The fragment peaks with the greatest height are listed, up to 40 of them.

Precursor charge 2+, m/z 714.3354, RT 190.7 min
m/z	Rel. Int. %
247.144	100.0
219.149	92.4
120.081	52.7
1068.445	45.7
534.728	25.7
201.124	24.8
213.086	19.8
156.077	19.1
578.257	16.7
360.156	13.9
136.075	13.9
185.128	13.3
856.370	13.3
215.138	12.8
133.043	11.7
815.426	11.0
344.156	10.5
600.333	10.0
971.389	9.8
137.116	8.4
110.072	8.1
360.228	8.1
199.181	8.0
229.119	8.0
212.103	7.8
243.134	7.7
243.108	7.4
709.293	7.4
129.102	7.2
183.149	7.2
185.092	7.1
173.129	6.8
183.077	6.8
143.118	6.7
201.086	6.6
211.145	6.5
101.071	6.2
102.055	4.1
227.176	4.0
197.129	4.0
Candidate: FVIPDFMSFTSH (prob. 0.99)
Modifications: none | Monoisotopic mass: 1426.6591 Da | Precursor error: -2.0 ppm | Explained intensity: 71% | Protein match: Glutaminase kidney isoform, mitochondrial (GLS, O94925) | Residues: 219-230 | Taxon: Homo sapiens | Residues whose order the peaks leave open: F1-V2, S8-F9
Matched peaks: 110.07 = immonium H; 120.08 = immonium F; 156.08 = y1; 183.15 = internal IP-28; 185.09 = internal PD-28; 211.15 = internal IP; 213.09 = internal PD; 219.15 = a2; 243.11 = y2; 247.14 = b2; 344.16 = y3; 360.16 = internal PDF; 360.23 = b3; 534.73 = y9^2; 578.26 = y5; 709.29 = y6; 856.37 = y7; 971.39 = y8; 1068.45 = y9

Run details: Sample organism: Homo sapiens. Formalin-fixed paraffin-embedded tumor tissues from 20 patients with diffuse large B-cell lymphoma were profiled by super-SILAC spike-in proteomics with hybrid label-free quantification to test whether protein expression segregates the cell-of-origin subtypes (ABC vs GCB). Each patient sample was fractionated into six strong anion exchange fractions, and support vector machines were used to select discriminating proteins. Sample conditions: material: formalin-fixed paraffin-embedded tumor tissue; clinical group: diffuse large B-cell lymphoma; mixed: patient tumor and super-SILAC cell line standard; extract: tryptic peptides, strong anion exchange fractionation. For these spectra the fragmentation method was HCD.